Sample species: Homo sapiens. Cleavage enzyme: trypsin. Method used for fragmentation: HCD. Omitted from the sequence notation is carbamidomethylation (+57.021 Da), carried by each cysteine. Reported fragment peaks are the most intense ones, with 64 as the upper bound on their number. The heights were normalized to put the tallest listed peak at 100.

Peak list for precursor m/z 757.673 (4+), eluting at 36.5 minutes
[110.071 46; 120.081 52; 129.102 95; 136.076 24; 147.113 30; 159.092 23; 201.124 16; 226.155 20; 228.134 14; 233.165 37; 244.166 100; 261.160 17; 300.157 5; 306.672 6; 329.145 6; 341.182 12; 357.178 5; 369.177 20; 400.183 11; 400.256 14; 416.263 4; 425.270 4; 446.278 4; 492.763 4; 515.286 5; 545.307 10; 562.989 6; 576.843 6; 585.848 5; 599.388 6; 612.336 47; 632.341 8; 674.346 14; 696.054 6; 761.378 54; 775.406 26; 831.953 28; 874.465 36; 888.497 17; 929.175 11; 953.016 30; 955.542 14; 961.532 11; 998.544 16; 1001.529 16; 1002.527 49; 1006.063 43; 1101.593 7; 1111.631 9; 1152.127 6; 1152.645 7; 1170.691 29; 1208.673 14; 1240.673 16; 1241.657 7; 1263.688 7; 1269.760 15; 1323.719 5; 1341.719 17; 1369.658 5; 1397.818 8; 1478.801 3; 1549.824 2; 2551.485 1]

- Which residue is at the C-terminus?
  Lysine, symbol K.

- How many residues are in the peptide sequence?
  It has 27 residues.

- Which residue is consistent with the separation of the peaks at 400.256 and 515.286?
  The gap amounts to 115.030; the matching residue is asparagine (N) with deamidation at residue mass 115.027.

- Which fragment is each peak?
  147.113 = y1 +K; 244.166 = y2 +P; 400.256 = y4 +GV; 515.286 = y5 +N(+0.98); 612.336 = y6 +P; 306.672 = y6(2+); 562.989 = y16(3+); 998.544 = b8; 1111.631 = b9 +L; 1240.673 = b10 +E; 1341.719 = b11 +T; 1549.824 = b13 +HA; 775.406 = b13(2+); 831.953 = b14(2+) +L; 888.497 = b15(2+) +L; 953.016 = b16(2+) +E; 1152.127 = b20(2+); 1208.673 = b21(2+) +L; 129.102 = y1-H2O; 226.155 = y2-H2O; 1323.719 = b11-H2O; 369.177 = internal PN(+0.98)GV; 110.071 = H immonium; 159.092 = W immonium

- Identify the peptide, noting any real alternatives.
  * LVNRIESWLETHALLEKAQALPN(+0.98)GVPK (confidence 98%)